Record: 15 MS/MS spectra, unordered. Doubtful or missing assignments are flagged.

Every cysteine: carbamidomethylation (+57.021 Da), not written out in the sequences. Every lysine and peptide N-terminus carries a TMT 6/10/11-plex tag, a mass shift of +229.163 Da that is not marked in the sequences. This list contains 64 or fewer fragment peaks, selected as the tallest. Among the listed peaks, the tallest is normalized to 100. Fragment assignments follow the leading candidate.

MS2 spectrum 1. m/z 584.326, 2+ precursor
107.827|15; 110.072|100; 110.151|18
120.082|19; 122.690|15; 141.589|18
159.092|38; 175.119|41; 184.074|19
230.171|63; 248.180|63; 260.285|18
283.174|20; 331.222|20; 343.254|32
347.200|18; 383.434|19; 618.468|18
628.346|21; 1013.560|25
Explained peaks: none made
Proposed peptides: no reliable match

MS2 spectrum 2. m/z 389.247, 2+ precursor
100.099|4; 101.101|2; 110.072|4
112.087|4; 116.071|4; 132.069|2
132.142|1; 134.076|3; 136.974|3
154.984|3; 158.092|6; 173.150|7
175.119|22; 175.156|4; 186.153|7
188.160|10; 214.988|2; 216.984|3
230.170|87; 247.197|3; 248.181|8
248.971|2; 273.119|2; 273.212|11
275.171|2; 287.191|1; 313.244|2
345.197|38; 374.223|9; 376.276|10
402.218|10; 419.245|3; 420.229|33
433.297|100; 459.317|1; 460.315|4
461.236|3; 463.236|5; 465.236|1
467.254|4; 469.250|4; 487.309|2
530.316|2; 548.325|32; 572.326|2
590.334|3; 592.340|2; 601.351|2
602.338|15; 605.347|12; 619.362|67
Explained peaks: none made
Proposed peptides: unknown

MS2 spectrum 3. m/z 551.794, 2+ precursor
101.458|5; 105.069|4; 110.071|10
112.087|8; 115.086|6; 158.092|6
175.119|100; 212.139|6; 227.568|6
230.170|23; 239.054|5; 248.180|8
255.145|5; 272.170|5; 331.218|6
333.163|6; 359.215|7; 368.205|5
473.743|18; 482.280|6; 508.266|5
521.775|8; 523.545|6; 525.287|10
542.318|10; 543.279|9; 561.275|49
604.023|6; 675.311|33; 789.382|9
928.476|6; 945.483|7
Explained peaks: 112.087 -> imm(R-NH3), 158.092 -> y1-NH3, 175.119 -> y1, 230.170 -> tag ion, 331.218 -> y2, 359.215 -> b1, 368.205 -> int NPR, 525.287 -> y4-NH3, 542.318 -> y4, 543.279 -> precursor-NH3++, 561.275 -> b3, 675.311 -> b4, 928.476 -> b6
Proposed peptides: {"ESDNPRR": "60%"}

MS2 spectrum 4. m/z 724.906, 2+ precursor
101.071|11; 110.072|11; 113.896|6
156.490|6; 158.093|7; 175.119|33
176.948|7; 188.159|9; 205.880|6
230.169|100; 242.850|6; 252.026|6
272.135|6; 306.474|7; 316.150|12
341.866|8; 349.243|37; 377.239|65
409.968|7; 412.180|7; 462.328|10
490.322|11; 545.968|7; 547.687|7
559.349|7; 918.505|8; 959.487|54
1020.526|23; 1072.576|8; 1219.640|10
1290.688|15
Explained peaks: none made
Proposed peptides: unknown

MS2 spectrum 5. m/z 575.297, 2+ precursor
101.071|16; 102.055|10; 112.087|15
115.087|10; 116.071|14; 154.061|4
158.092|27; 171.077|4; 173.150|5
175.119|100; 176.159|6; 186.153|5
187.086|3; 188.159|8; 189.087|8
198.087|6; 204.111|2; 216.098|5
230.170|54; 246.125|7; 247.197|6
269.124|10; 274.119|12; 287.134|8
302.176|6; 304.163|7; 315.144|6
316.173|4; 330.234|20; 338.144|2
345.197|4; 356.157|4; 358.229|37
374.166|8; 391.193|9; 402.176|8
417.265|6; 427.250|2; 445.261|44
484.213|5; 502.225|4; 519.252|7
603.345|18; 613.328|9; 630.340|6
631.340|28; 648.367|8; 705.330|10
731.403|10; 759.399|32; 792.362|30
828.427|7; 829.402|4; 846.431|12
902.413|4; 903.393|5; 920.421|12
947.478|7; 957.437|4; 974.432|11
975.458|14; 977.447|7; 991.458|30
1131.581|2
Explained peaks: 101.071 -> imm(Q), 102.055 -> imm(E), 112.087 -> imm(R-NH3), 158.092 -> y1-NH3, 175.119 -> y1, 198.087 -> int QS-H2O, 216.098 -> int QS, 230.170 -> tag ion, 246.125 -> int SW-CO, 274.119 -> int SW, 287.134 -> y2-NH3, 304.163 -> y2, 315.144 -> int WQ, 330.234 -> a1, 358.229 -> b1, 374.166 -> y3-NH3, 391.193 -> y3, 402.176 -> int SWQ, 417.265 -> a2, 427.250 -> b2-H2O, 445.261 -> b2, 502.225 -> y4-NH3, 519.252 -> y4, 603.345 -> a3, 613.328 -> b3-H2O, 631.340 -> b3, 705.330 -> y5, 731.403 -> a4, 759.399 -> b4, 792.362 -> y6, 828.427 -> b5-H2O, 829.402 -> b5-NH3, 846.431 -> b5
Proposed peptides: {"QSWQSER": "95%"}
Mods: only the fixed ones | Formula: C46[13C]4H77N14[15N]O16 | Calculated mass: 1148.5777 Da | Protein: Activin receptor type-2B (ACVR2B, Q13705) | Position in protein: 225-231

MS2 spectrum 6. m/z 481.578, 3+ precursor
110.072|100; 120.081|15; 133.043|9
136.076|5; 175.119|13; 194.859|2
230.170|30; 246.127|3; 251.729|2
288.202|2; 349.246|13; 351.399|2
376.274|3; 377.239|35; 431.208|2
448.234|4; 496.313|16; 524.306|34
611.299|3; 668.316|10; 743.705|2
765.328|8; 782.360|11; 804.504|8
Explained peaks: 110.072 -> imm(H), 120.081 -> imm(F), 133.043 -> imm(C(cam)), 136.076 -> imm(Y), 175.119 -> y1, 230.170 -> tag ion, 288.202 -> y2, 349.246 -> a1, 377.239 -> b1, 431.208 -> y3-NH3, 448.234 -> y3, 496.313 -> a2, 524.306 -> b2, 611.299 -> y4, 668.316 -> y5, 765.328 -> y6-NH3, 782.360 -> y6
Proposed peptides: {"FFHNGYCLR": "99%"}
Mods: only the fixed ones | Formula: C64[13C]4H96N17[15N]O15S | Calculated mass: 1441.7128 Da | Protein: Inositol polyphosphate multikinase (IPMK, Q8NFU5) | Position in protein: 214-222

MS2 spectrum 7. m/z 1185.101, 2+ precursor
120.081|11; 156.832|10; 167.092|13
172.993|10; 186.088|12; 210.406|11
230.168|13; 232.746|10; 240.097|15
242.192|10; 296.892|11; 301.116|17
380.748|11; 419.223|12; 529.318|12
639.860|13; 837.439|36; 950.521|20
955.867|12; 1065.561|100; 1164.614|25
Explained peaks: none made
Proposed peptides: unassigned

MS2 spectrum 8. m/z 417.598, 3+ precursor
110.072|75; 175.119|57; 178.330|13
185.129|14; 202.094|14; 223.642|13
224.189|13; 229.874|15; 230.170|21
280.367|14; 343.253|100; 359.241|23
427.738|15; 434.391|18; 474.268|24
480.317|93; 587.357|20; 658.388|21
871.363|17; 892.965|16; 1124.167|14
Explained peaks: 110.072 -> imm(H), 175.119 -> y1, 185.129 -> int LA, 230.170 -> tag ion, 343.253 -> b1, 359.241 -> y3, 474.268 -> y4, 480.317 -> b2, 587.357 -> y5, 658.388 -> y6
Proposed peptides: {"LHLALDIAR": "99%"}
Mods: only the fixed ones | Formula: C54[13C]4H100N15[15N]O14 | Calculated mass: 1249.7709 Da | Protein: Dual specificity testis-specific protein kinase 1 (TESK1, Q15569) | Position in protein: 153-161

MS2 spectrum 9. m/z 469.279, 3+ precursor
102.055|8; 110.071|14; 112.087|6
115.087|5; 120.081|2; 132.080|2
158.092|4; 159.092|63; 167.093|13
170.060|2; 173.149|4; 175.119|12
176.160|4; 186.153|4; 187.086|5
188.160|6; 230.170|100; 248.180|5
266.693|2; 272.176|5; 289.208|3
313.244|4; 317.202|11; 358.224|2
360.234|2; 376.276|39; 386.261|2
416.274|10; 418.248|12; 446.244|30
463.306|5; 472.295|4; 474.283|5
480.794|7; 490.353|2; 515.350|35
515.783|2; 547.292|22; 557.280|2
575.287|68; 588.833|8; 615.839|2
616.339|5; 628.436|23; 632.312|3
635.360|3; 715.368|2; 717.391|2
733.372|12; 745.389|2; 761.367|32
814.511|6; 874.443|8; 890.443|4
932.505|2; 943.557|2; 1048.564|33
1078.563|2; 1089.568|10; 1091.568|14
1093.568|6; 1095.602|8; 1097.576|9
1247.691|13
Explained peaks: 102.055 -> imm(E), 112.087 -> imm(R-NH3), 159.092 -> imm(W), 230.170 -> tag ion, 266.693 -> y2++, 289.208 -> a1, 317.202 -> b1, 376.276 -> y1, 416.274 -> y4++, 418.248 -> a2, 446.244 -> b2, 480.794 -> y5++, 515.350 -> y2-NH3, 515.783 -> b6++, 547.292 -> a3, 557.280 -> b3-H2O, 575.287 -> b3, 628.436 -> y3-NH3, 733.372 -> a4, 761.367 -> b4, 814.511 -> y4-NH3, 874.443 -> b5, 943.557 -> y5-NH3
Proposed peptides: {"SEEWIRK": "90%"}
Mods: only the fixed ones | Formula: C58[13C]8H106N14[15N]2O17 | Calculated mass: 1404.8131 Da | Protein: Serine/threonine-protein kinase TBK1 (TBK1, Q9UHD2) | Position in protein: 616-622

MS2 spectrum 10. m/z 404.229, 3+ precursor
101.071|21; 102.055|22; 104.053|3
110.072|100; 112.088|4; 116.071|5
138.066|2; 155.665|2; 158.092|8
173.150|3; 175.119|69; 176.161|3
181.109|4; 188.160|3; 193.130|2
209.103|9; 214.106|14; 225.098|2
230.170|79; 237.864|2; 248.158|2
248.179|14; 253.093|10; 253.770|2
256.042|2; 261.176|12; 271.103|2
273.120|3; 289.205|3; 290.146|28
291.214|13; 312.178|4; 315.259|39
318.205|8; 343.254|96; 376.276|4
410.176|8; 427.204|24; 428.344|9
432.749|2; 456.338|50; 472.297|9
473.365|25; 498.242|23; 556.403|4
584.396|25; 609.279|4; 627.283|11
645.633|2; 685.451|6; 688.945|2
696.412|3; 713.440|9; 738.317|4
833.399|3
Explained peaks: 101.071 -> imm(Q), 102.055 -> imm(E), 110.072 -> imm(H), 112.088 -> imm(R-NH3), 158.092 -> y1-NH3, 175.119 -> y1, 181.109 -> int AH-CO, 209.103 -> int AH, 214.106 -> y3++, 225.098 -> int HD-CO, 230.170 -> tag ion, 253.093 -> int HD, 273.120 -> y2-NH3, 290.146 -> y2, 315.259 -> a1, 343.254 -> b1, 410.176 -> y3-NH3, 427.204 -> y3, 428.344 -> a2, 456.338 -> b2, 498.242 -> y4, 556.403 -> a3, 584.396 -> b3, 609.279 -> y5-H2O, 627.283 -> y5, 696.412 -> b4-NH3, 713.440 -> b4, 738.317 -> y6-NH3
Proposed peptides: {"LLQEAHDR": "98%"}
Mods: only the fixed ones | Formula: C49[13C]4H88N15[15N]O16 | Calculated mass: 1209.6669 Da | Protein: Microtubule-associated serine/threonine-protein kinase 4 (MAST4, O15021) | Position in protein: 449-456

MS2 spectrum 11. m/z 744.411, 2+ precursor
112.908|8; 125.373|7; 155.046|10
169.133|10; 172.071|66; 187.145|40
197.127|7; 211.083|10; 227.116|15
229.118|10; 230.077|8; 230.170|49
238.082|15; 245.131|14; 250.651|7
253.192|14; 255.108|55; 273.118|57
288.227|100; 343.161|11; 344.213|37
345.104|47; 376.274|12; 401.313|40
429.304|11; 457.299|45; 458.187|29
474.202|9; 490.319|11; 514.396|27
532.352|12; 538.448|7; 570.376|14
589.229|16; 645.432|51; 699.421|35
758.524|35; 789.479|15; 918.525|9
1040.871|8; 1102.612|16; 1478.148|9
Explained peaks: none made
Proposed peptides: no reliable match

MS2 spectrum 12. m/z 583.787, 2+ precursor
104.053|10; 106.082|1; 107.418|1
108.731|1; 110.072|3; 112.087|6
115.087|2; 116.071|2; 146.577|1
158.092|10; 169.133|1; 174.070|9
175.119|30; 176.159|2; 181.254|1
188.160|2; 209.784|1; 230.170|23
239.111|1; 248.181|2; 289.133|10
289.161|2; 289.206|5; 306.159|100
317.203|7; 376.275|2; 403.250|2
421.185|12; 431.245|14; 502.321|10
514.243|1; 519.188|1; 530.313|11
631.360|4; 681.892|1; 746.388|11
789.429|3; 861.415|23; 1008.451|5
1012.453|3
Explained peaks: none made
Proposed peptides: unidentified

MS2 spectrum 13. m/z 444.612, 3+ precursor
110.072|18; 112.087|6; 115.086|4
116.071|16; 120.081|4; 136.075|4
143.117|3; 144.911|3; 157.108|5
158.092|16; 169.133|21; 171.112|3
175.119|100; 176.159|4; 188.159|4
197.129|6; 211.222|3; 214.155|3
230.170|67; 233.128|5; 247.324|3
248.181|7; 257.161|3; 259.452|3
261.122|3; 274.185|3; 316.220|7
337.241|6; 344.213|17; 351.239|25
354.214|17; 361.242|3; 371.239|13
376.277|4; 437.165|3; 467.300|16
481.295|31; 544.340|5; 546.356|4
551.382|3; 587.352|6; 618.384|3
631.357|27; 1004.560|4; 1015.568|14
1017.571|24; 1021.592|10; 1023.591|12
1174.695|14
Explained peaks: 112.087 -> imm(R-NH3), 136.075 -> imm(Y), 157.108 -> y1-H2O, 158.092 -> y1-NH3, 169.133 -> int PV-CO, 175.119 -> y1, 197.129 -> int PV, 230.170 -> tag ion, 233.128 -> int PY-CO, 257.161 -> y2-NH3, 261.122 -> int PY, 274.185 -> y2, 316.220 -> a1, 344.213 -> b1, 351.239 -> b2++, 354.214 -> y3-NH3, 371.239 -> y3, 481.295 -> b4++, 618.384 -> int KPY, 631.357 -> y5
Proposed peptides: {"NKPYPVR": "80%"}

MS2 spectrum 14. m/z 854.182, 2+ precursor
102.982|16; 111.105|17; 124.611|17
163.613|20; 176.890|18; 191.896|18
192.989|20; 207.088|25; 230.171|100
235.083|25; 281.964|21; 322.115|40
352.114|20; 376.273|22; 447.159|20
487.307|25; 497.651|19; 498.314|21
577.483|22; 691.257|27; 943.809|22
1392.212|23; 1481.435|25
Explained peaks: none made
Proposed peptides: no peptide assigned

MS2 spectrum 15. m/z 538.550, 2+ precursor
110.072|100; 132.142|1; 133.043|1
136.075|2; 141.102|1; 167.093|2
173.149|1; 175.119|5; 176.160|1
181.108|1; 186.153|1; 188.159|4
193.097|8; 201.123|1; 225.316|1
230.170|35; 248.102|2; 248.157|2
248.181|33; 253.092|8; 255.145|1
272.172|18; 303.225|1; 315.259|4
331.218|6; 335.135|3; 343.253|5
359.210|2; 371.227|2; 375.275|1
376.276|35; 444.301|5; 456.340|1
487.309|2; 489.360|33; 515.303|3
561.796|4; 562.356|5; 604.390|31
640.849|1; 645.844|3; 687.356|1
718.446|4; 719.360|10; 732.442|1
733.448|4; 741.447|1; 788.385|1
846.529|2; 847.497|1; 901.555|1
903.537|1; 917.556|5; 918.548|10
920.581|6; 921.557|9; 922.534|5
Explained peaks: none made
Proposed peptides: unassigned

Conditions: Taxonomy: Homo sapiens. Kinobeads competition pull-down with PARP inhibitors (olaparib, talazoparib, niraparib) in a lysate mix of human cell lines and placenta, in a 9-point dose-response with TMT quantification. The aim is to find kinase off-targets of each inhibitor. The proteins were cleaved with trypsin.